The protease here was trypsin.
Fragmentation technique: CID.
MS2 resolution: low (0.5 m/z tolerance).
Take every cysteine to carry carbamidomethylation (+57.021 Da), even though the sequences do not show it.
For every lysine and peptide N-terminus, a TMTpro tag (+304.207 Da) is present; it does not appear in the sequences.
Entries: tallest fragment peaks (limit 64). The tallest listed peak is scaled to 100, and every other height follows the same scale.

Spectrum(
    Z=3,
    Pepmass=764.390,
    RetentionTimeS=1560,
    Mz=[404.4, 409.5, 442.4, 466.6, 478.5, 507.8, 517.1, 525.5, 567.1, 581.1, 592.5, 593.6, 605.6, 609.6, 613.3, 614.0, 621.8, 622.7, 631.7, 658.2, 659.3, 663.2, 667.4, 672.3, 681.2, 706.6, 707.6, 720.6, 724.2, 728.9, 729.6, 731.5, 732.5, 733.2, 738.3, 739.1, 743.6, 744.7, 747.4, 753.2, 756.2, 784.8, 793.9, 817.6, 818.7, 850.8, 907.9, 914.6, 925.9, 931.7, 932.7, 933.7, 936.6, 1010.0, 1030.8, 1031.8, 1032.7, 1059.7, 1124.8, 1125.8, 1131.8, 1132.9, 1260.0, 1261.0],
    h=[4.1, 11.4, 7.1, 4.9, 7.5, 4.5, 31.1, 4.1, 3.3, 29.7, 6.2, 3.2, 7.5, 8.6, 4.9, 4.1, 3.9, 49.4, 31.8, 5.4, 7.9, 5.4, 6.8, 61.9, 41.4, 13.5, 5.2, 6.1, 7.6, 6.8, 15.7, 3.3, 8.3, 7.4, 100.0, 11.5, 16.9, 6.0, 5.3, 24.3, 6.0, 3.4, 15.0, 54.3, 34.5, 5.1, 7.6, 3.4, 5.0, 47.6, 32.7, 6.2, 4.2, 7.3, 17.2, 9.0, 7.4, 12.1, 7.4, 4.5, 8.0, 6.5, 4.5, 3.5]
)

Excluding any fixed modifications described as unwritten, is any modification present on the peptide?
No.

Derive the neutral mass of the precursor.
In daltons, 2290.148, from (m/z − 1.00728) × 3.

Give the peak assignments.
478.5 -> y4, 592.5 -> y5 +N, 720.6 -> y6 +Q, 817.6 -> y7 +P, 409.5 -> y7++, 931.7 -> y8 +N, 1030.8 -> y9 +V, 1131.8 -> y10 +T, 1260.0 -> y11 +Q, 793.9 -> y15++, 442.4 -> b1 +H, 605.6 -> b2 +Y, 706.6 -> b3 +T, 517.1 -> b7++, 581.1 -> b8++ +Q, 631.7 -> b9++ +T, 681.2 -> b10++ +V, 738.3 -> b11++ +N, 850.8 -> b13++ +PQ, 907.9 -> b14++ +N, 404.4 -> y3-NH3, 914.6 -> y8-NH3, 622.7 -> b9-H2O++, 672.3 -> b10-H2O++, 593.6 -> y5 iso1, 818.7 -> y7 iso1, 932.7 -> y8 iso1, 1031.8 -> y9 iso1, 1132.9 -> y10 iso1, 1261.0 -> y11 iso1

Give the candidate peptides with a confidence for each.
HYTGPGDQTVNPQNGFVR (prob. 0.99)

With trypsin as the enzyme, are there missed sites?
There are none.

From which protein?
Probable ATP-dependent RNA helicase DDX20 (DDX20, Q9UHI6), residues 615 to 632.